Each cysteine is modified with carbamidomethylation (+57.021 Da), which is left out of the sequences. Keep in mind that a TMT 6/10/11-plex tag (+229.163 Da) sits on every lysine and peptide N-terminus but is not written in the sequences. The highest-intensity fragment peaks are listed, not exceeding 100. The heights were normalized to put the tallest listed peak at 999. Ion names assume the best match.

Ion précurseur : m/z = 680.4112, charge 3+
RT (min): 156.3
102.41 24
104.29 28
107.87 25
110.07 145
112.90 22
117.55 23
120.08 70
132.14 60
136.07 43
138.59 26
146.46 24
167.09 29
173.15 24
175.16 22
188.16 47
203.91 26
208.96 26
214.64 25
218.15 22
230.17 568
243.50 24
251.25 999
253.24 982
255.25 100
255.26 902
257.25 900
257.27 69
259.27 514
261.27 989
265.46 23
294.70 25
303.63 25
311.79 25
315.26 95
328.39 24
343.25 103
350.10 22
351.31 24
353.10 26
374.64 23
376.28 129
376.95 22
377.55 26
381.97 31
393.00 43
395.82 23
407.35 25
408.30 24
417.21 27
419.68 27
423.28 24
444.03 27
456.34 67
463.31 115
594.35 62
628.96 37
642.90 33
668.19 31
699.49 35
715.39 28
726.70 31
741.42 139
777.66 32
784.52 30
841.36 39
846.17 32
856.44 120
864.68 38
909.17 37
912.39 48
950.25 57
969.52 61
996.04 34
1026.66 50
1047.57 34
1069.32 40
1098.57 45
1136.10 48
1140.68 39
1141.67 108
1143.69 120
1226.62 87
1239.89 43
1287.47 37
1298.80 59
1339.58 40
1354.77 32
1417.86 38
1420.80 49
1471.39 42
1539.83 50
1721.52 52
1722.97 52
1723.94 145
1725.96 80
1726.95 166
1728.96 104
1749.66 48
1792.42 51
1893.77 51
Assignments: {"y1+ +K": 376.28, "y2+ +S": 463.31, "y3+ +M": 594.35, "y4+ +F": 741.42, "y5+ +D": 856.44, "y6+ +L": 969.52, "y7+ +E": 1098.57, "y8+ +Q": 1226.62, "b1+ +L": 343.25, "b2+ +L": 456.34, "b7+": 1298.80, "a1+": 315.26, "imm. F": 120.08, "intact tag": 230.17}
Top candidate: LLKQELDFMSK
Match probability: 90%
PTMs: only the fixed ones; Elemental formula: C85[13C]12H162N17[15N]3O24S; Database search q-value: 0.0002; Species: Mytilus galloprovincialis; Observed mass: 2038.212 Da; Order not fixed by the main ion series: none

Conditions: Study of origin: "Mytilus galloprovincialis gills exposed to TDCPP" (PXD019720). The sample derives from Mytilus galloprovincialis. Recorded for this sample: run type: fraction series; material: gills; mixed conditions: control, solvent control (acetone) and TDCPP 10 µg/L at 7 and 28 days; extract: high pH reversed-phase peptide fraction; fraction: fraction 7. Proteins were subjected to digestion with trypsin. Instrument | LTQ Orbitrap Elite.